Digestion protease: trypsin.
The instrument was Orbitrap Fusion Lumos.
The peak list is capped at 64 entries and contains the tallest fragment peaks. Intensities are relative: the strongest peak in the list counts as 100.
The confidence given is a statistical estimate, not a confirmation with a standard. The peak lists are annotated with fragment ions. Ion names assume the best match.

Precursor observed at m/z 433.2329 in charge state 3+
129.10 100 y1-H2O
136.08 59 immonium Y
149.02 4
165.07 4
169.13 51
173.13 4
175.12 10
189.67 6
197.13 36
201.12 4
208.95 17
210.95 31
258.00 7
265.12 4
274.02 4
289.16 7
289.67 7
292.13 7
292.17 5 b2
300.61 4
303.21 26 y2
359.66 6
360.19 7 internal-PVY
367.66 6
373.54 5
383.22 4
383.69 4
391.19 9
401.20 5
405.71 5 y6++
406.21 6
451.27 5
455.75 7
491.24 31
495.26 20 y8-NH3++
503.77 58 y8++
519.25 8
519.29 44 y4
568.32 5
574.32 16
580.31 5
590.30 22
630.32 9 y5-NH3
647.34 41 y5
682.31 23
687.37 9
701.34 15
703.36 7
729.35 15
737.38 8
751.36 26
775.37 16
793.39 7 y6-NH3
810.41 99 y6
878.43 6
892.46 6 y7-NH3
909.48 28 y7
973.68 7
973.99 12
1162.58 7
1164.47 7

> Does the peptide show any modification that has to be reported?
No reportable modification.

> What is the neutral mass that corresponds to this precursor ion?
1296.677 Da, where the mass equals 3 times (m/z − 1.00728).

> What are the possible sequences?
YKPVYQTDRK [high]

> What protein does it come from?
Dynein heavy chain (SS50377_12114, V6LU11), residues 1161 to 1170.